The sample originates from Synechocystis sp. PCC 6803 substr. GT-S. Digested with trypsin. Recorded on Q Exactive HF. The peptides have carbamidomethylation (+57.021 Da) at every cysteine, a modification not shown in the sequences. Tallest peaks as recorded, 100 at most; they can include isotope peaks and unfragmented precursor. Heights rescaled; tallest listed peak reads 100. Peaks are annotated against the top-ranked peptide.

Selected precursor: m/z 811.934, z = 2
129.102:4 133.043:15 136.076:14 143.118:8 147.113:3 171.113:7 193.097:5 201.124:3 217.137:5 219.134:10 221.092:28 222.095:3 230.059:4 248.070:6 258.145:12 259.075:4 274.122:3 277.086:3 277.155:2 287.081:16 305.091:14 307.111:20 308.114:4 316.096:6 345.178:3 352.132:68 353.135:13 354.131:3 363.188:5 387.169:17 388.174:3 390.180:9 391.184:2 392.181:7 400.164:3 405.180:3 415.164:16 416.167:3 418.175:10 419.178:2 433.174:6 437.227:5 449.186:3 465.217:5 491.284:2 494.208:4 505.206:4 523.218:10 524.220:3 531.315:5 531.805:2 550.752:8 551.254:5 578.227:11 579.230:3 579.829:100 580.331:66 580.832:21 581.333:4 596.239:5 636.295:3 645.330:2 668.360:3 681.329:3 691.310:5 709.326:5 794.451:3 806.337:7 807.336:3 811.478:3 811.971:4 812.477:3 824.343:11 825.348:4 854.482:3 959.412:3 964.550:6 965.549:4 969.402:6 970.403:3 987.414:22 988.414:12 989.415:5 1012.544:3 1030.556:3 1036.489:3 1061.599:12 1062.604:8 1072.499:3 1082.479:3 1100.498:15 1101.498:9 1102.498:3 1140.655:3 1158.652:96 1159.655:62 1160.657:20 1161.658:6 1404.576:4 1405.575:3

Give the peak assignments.
129.102 (y1-18) | 136.076 (Imm-Y) | 143.118 (internal GL-28) | 147.113 (y1) | 171.113 (internal GL) | 193.097 (a2) | 201.124 (y2-17) | 221.092 (b2) | 222.095 (b2 13C) | 258.145 (internal VSA) | 345.178 (internal SVSA) | 352.132 (b3) | 353.135 (b3 13C) | 465.217 (b4) | 491.284 (y5) | 579.829 (y12^2) | 580.331 (y12^2 13C) | 580.832 (y12^2 13C2) | 581.333 (y12^2 13C3) | 964.550 (y10) | 965.549 (y10 13C) | 1061.599 (y11) | 1062.604 (y11 13C) | 1158.652 (y12) | 1159.655 (y12 13C) | 1160.657 (y12 13C2) | 1161.658 (y12 13C3)

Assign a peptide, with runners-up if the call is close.
GYMIPPGLGFVSVSAK
Posterior probability: 99%
Likely also present: EM(ox)GVYLDYICSGLS, charge 2, m/z 811.86; its peaks: 219.134 (y2) | 277.086 (b2) | 363.188 (y4) | 433.174 (b4) | 523.218 (y5) | 596.239 (b5) | 709.326 (b6) | 987.414 (b8) | 1100.498 (b9) | 1404.576 (b12)